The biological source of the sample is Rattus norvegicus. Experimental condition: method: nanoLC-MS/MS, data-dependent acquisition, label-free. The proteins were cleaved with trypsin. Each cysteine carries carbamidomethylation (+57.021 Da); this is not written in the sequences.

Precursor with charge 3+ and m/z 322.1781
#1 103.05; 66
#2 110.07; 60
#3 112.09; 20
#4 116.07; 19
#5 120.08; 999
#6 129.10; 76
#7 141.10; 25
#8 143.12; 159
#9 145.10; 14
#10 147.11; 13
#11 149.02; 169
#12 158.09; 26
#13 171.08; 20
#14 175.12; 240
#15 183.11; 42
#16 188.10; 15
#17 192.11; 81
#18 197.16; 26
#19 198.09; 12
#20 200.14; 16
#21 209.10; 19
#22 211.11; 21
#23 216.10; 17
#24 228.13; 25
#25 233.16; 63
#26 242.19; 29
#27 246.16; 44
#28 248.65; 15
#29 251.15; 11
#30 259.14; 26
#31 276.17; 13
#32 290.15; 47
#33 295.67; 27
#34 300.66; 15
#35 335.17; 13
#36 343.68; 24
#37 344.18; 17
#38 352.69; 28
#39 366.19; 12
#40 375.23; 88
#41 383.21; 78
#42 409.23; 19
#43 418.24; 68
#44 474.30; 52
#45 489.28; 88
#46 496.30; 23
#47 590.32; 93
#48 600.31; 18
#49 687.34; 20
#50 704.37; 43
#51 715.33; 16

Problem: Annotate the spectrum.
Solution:
175.12: y1
290.15: y2
418.24: y3
489.28: y4
590.32: y5
295.67: y5(2+)
704.37: y6
352.69: y6(2+)
409.23: y7(2+)
158.09: y1-NH3
687.34: y6-NH3
343.68: y6-H2O(2+)
344.18: y6-NH3(2+)
233.16: a2
188.10: internal NT-CO
198.09: internal NT-H2O
200.14: internal AK
216.10: internal NT
228.13: internal LN
112.09: Imm-R-NH3
120.08: Imm-F

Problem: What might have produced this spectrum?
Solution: FLNTAKDR, secure

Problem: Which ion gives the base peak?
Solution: Assignment for m/z 120.08: Imm-F, i.e. the immonium ion of phenylalanine.

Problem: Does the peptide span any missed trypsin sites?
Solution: Yes, 1; the enzyme did not cut after K6.

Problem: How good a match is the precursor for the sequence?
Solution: From the calculated m/z, 322.1785, an error of -1.4 ppm follows.

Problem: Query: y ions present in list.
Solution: y1, y2, y3, y4, y5, y6 and y7.